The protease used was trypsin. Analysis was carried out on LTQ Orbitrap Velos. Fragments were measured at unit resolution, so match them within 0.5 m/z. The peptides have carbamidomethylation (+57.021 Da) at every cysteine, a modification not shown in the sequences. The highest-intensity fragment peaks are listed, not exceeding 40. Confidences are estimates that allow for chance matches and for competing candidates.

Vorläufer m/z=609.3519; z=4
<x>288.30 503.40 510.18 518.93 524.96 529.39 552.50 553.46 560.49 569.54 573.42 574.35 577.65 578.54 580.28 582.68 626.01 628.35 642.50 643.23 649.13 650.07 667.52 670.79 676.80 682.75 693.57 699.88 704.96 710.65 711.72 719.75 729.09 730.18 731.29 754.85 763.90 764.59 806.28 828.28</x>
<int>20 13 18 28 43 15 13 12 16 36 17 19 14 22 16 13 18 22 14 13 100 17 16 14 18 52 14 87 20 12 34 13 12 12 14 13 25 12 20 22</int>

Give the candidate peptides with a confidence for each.
SRPVINIQQTITVTPNRIDLR - almost certain

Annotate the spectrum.
288.30 y2 | 518.93 b9 2+ | 560.49 b10-H2O 2+ | 569.54 b10 2+ | 626.01 b11 2+ | 649.13 y11 2+ | 667.52 b6 or b12-H2O 2+ | 699.88 y12 2+ | 763.90 y13 2+ | 828.28 y14 2+